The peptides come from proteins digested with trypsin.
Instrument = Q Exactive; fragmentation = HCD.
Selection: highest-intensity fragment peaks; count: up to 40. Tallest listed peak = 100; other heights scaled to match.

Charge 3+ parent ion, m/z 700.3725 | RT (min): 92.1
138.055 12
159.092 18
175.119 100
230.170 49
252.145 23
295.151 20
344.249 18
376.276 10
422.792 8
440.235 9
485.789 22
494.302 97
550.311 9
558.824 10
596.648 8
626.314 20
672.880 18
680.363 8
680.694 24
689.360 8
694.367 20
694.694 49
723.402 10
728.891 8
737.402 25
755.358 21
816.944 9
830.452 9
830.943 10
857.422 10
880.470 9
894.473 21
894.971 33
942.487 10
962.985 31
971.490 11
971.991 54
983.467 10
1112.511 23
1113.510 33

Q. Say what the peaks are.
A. 159.092 [immonium W]; 175.119 [y1]; 230.170 [cleaved tag]; 295.151 [y2-NH3]; 440.235 [y3]; 485.789 [b4-NH3^2]; 494.302 [b4^2]; 550.311 [b5-NH3^2]; 558.824 [b5^2]; 626.314 [y4]; 672.880 [b7^2]; 694.367 [precursor-H2O^3]; 694.694 [precursor-NH3^3]; 728.891 [b8-NH3^2]; 737.402 [b8^2]; 755.358 [y5]; 857.422 [y11^2]; 894.473 [b10^2]; 894.971 [b10^2 M+1]; 983.467 [y7]; 1112.511 [y8]

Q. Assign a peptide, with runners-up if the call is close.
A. [+229.1629]-RK[+229.1629]EDEVEEWQHR
Assignment confidence: high

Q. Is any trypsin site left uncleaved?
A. The enzyme failed to cut after R1 and K2, giving a count of 2.

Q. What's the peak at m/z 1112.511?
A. m/z 1112.511: y8, the last 8 residues (EVEEWQHR), charge 1+.

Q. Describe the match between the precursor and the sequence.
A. The calculated value is m/z 700.3727, and the resulting error is -0.2 ppm.